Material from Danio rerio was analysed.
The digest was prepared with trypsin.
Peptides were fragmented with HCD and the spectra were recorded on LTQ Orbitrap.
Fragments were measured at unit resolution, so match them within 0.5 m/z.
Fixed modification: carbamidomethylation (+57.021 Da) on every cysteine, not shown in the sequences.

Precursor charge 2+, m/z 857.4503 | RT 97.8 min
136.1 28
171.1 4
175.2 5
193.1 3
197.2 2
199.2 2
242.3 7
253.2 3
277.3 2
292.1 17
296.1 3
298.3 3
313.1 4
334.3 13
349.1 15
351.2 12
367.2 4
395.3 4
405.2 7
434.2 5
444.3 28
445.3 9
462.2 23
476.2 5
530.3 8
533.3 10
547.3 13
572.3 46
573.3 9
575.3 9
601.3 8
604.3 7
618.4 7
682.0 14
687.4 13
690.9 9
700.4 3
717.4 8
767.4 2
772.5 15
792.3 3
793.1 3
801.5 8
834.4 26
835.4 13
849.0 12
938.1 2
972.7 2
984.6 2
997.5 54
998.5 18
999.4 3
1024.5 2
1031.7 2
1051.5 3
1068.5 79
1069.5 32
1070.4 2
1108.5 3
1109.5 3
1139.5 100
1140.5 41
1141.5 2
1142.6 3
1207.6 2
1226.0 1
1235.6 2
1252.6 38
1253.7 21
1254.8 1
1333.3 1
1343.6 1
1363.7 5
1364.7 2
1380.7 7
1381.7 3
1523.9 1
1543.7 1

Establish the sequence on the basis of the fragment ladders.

For the precursor at m/z 857.4503 in charge state 2+, the neutral mass is 1712.886 Da.

y ladder, read from the C-terminal end, beginning with water plus a proton (19.018):
y1 175.2: +156.2 = R
y ion 444.3: +269.1 = possibly L/I + R
y ion 572.3: +128.0 = K/Q
y ion 687.4: +115.1 = D
y ion 834.4: +147.0 = F
y ion 997.5: +163.1 = Y
y ion 1068.5: +71.0 = A
y ion 1139.5: +71.0 = A
y ion 1252.6: +113.1 = L/I
y ion 1380.7: +128.1 = K/Q
y ion 1543.7: +163.0 = Y
MH+ minus the last y ion: 170.2 = possibly A + V, or G + L/I

b ladder, read from the N-terminal end, beginning with a proton (1.007):
b2 171.1: +170.1 = possibly A + V, or G + L/I
b3 334.3: +163.2 = Y
b4 462.2: +127.9 = K/Q
b5 575.3: +113.1 = L/I
b7 717.4: +142.1 = a gap consistent with A + A
b ion 1142.6: +425.2 = an unresolved gap

These steps get as far as [170.1 Da]Y(K/Q)LAAYFD(K/Q)[269.1 Da]R, leaving the gaps open. L stands for leucine or isoleucine, which have the same mass.

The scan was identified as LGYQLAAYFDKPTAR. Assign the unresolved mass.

170.1: LG, 170.106 by calculation
269.1: PTA, 269.138 by calculation
The whole peptide comes to 1712.889 Da, against 1712.886 measured.

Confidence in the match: 0.99
Peak annotations: 136.1 [immonium Y], 171.1 [b2], 175.2 [y1], 334.3 [b3], 434.2 [a4], 444.3 [y4], 462.2 [b4], 547.3 [a5], 572.3 [y5], 573.3 [y5 isotope], 575.3 [b5], 618.4 [a6], 682.0 [y12-H2O 2+], 687.4 [y6], 690.9 [y12 2+], 700.4 [b7-NH3], 717.4 [b7], 772.5 [y13 2+], 834.4 [y7], 835.4 [y7 isotope], 997.5 [y8], 998.5 [y8 isotope], 1051.5 [y9-NH3], 1068.5 [y9], 1069.5 [y9 isotope], 1139.5 [y10], 1140.5 [y10 isotope], 1142.6 [b10], 1252.6 [y11], 1253.7 [y11 isotope], 1363.7 [y12-NH3], 1364.7 [y12-NH3 isotope], 1380.7 [y12], 1381.7 [y12 isotope], 1543.7 [y13]